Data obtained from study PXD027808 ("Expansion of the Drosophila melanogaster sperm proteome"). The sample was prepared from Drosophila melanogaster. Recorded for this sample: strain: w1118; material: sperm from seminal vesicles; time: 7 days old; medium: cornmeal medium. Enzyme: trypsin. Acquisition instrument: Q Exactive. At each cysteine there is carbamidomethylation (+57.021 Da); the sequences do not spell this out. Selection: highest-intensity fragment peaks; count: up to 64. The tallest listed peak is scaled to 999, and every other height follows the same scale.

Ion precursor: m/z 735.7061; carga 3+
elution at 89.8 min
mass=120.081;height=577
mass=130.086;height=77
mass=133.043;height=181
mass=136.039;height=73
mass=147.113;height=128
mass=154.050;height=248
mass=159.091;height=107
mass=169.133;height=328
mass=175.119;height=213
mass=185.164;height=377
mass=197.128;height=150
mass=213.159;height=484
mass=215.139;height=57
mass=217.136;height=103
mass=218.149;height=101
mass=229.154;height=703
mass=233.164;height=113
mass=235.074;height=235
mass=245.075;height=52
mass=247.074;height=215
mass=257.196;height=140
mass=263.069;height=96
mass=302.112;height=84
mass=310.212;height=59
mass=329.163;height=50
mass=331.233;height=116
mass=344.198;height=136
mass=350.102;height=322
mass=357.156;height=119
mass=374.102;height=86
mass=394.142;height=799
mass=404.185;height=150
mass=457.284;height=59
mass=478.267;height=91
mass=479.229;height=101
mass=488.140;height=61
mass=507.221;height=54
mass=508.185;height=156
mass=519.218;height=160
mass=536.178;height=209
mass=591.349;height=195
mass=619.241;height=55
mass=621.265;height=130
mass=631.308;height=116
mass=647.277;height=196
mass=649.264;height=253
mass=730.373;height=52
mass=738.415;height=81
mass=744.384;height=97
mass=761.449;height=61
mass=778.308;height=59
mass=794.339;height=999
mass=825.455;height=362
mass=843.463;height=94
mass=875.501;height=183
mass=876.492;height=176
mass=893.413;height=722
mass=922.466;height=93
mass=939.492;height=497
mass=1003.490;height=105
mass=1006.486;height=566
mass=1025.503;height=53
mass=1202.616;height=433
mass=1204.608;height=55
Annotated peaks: {"175.119": "y1 +R", "404.185": "y3 +ND", "519.218": "y4 +D", "647.277": "y5 +Q", "794.339": "y6 +F", "893.413": "y7 +V", "1006.486": "y8 +L", "1202.616": "y10 +PV", "213.159": "b2 +LV", "344.198": "b3 +M", "457.284": "b4 +I", "744.384": "b7 +TDA", "843.463": "b8 +V", "1003.490": "b9 +C", "922.466": "y16-H2O++", "825.455": "b8-H2O", "185.164": "a2", "169.133": "internal PV-CO", "197.128": "internal PV", "215.139": "internal IT", "310.212": "internal PVL", "357.156": "internal VCP", "120.081": "imm F", "133.043": "imm C(cam)"}
Peptide: LVMITDAVCPVLVFQDNDR (very strong, 99%)
Modified residues: only the fixed ones; Formula: C96H157N25O30S2; Calculated mass: 2204.0970 Da; Precursor error: -0.2 ppm; From protein: Adenosine kinase (Adk1, Q8T3U8); Taxon: Drosophila melanogaster; Order taken from the database: L1-V2, T5-A7, P10-V11, N17-D18